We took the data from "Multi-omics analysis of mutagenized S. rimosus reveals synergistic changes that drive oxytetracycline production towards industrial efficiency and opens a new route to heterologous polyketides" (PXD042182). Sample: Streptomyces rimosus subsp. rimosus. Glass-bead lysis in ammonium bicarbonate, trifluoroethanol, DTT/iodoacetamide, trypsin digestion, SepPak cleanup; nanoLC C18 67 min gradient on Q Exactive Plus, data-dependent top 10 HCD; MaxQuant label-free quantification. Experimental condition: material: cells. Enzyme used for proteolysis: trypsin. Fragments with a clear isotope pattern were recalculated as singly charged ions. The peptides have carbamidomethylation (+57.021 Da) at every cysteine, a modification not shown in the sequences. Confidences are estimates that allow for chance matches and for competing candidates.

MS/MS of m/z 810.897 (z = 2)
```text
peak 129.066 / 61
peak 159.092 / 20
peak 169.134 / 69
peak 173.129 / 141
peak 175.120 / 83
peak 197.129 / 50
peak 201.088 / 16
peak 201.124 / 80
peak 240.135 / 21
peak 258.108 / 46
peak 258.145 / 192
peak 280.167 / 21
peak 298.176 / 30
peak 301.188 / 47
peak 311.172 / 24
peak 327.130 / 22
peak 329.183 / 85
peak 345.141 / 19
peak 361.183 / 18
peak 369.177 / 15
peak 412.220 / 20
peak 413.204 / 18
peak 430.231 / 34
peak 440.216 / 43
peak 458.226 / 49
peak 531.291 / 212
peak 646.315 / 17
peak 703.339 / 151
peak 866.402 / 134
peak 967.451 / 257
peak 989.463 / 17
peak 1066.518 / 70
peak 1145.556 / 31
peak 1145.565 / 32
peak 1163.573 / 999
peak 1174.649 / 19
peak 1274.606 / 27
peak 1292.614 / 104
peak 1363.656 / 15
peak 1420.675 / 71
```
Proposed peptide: SLGAEPVTYGDGLADR
Confidence in the match: near certain
Elemental formula: C69H109N19O26
Monoisotopic mass: 1619.7791 Da
Bond coverage: 12 of 15
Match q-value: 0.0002
Source protein: Zinc-type alcohol dehydrogenase-like protein (SRIMR7_07040, A0ABY3YWW4)
Position in protein: 187-202
Species: Streptomyces rimosus
Neutral mass: 1619.779 Da
Annotated peaks: y1 175.12; y3 361.18; y5 531.29; y6 646.32; y7 703.34; y8 866.40; y9 967.45; y10 1066.52; y11 1163.57; y12 1292.61; y13 1363.66; y14 1420.68; b2 201.12; b3 258.15; b4 329.18; b5 458.23; y11-H2O 1145.56; y12-H2O 1274.61; b3-H2O 240.14; b4-H2O 311.17; b5-H2O 440.22; a2 173.13; a4 301.19; a5 430.23; int(GA) 129.07; int(PV-CO) 169.13; int(PV) 197.13; int(AE) 201.09; int(GAE) 258.11; int(PVT-H2O) 280.17; int(PVT) 298.18